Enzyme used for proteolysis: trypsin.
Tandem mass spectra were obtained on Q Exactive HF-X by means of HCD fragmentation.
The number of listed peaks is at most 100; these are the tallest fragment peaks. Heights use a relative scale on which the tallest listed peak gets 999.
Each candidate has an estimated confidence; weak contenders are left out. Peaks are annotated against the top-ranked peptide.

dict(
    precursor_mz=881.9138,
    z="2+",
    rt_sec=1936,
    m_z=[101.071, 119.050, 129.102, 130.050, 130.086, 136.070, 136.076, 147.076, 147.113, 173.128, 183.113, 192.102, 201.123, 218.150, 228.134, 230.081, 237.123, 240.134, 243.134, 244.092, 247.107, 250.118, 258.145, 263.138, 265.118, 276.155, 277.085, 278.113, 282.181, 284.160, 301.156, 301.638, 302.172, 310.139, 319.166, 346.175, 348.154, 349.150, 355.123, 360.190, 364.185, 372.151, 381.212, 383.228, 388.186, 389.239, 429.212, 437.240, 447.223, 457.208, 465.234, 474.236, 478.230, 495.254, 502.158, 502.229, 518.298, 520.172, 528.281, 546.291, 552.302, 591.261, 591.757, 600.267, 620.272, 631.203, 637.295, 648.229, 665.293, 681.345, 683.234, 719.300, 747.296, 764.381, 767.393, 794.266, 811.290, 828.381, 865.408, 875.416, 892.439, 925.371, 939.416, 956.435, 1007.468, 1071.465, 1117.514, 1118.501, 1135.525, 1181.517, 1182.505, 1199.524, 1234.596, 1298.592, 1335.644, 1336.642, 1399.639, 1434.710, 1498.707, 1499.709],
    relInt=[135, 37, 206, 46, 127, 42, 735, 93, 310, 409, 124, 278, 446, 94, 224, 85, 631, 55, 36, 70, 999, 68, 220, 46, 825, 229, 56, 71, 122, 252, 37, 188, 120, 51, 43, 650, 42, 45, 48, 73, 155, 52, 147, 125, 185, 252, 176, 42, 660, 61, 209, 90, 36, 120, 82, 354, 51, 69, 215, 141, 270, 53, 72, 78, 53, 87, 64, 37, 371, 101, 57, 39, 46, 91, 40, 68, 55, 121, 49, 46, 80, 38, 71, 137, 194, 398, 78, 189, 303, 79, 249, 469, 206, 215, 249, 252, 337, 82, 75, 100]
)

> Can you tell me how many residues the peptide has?
Residue count: 14.

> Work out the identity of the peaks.
147.113 (y1+ +K), 276.155 (y2+ +E), 389.239 (y3+ +L), 552.302 (y4+ +Y), 681.345 (y5+ +E), 828.381 (y6+ +M(ox)), 956.435 (y7+ +Q), 1071.465 (y8+ +D), 1199.524 (y9+ +Q), 600.267 (y9++), 1298.592 (y10+ +V), 1399.639 (y11+ +T), 1498.707 (y12+ +V), 265.118 (b2+ +YT), 364.185 (b3+ +V), 465.234 (b4+ +T), 129.102 (y1-H2O+), 130.086 (y1-NH3+), 258.145 (y2-H2O+), 764.381 (y6-CH4SO+), 892.439 (y7-CH4SO+), 939.416 (y7-NH3+), 1007.468 (y8-CH4SO+), 1135.525 (y9-CH4SO+), 1181.517 (y9-H2O+), 1182.505 (y9-NH3+), 591.261 (y9-H2O++), 591.757 (y9-NH3++), 1234.596 (y10-CH4SO+), 1335.644 (y11-CH4SO+), 1434.710 (y12-CH4SO+), 247.107 (b2-H2O+), 346.175 (b3-H2O+), 447.223 (b4-H2O+), 546.291 (b5-H2O+), 237.123 (a2+), 437.240 (a4+), 173.128 (internal TV-CO), 183.113 (internal TV-H2O), 201.123 (internal TV), 228.134 (internal VQ), 243.134 (internal LE), 244.092 (internal QD), 277.085 (internal M(ox)E), 284.160 (internal TVT-H2O), 302.172 (internal TVT), 372.151 (internal QDQ), 520.172 (internal DQM(ox)E), 101.071 (imm(Q)), 136.076 (imm(Y)), 1336.642 (y11-CH4SO+ isotope), 1499.709 (y12+ isotope)

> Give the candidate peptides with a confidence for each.
YTVTVQDQM(ox)EYLEK
Confidence in the match: 0.99
Competing matches: none found

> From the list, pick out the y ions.
y1, y2, y3, y4, y5, y6, y7, y8, y9, y10, y11 and y12.